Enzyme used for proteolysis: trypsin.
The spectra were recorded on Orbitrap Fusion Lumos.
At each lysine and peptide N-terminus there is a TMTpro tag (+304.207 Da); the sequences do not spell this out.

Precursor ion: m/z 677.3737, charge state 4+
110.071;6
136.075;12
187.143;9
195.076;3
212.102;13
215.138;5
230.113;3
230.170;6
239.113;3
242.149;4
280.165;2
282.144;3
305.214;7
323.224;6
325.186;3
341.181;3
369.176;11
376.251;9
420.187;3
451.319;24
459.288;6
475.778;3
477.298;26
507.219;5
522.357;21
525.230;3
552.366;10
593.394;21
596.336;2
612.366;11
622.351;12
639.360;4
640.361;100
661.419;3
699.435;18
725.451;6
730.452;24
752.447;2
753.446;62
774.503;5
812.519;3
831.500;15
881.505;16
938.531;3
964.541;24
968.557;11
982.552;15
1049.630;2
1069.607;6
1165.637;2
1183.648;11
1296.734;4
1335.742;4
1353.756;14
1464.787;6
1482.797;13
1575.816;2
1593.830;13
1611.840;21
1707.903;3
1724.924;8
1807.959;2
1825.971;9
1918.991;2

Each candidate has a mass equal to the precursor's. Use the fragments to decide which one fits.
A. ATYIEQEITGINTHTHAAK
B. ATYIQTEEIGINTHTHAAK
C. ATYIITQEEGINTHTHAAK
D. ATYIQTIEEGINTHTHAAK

D

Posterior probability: 99%
Fragment ions:
- y1, 451.319
- y2, 522.357
- y3, 593.394
- y4, 730.452
- y5, 831.500
- y6, 968.557
- y7, 1069.607
- y8, 1183.648
- y9, 1296.734
- y10, 1353.756
- y11, 1482.797
- y12, 1611.840
- y13, 1724.924
- y14, 1825.971
- b1, 376.251
- b2, 477.298
- b3, 640.361
- b4, 753.446
- b5, 881.505
- b6, 982.552
- y6-H2O^2, 475.778
- y8-H2O, 1165.637
- y10-H2O, 1335.742
- y11-H2O, 1464.787
- y12-H2O, 1593.830
- y13-NH3, 1707.903
- y14-H2O, 1807.959
- b2-H2O, 459.288
- b3-H2O, 622.351
- b6-H2O, 964.541
- a3, 612.366
- a4, 725.451
- internal-TI-CO, 187.143
- internal-QT-H2O, 212.102
- internal-TI, 215.138
- internal-QT, 230.113
- internal-TH, 239.113
- internal-IQ, 242.149
- imm H, 110.071
- imm Y, 136.075
- cleaved tag, 305.214